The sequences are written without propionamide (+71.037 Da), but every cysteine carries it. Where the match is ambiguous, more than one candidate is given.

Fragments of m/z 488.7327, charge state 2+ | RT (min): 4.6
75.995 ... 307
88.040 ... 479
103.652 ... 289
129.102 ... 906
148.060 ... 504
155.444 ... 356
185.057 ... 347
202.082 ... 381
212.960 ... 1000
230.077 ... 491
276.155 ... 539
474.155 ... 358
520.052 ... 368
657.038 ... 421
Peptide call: DNDEVKKE
Chance of being right: 0.98
PTMs: none | Chemical formula: C39H65N11O18 | Monoisotopic mass: 975.4509 Da | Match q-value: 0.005 | Source protein: Cytochrome c oxidase assembly factor 1 (COA1, A0AAA9SDW3) | Protein positions: 238-245 | Organism: Bos taurus
Identified fragments: 88.040 a1; 148.060 y1; 202.082 a2; 230.077 b2; 276.155 y2; 474.155 b4

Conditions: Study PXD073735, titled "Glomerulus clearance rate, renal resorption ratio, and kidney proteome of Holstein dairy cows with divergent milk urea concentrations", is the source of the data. Taxonomy: Bos taurus. Sample details: strain: German Holstein; material: kidney cortex and medulla; medium: total mixed ration, 15% crude protein. Digestion protease: trypsin. MS/MS acquired on Q Exactive HF.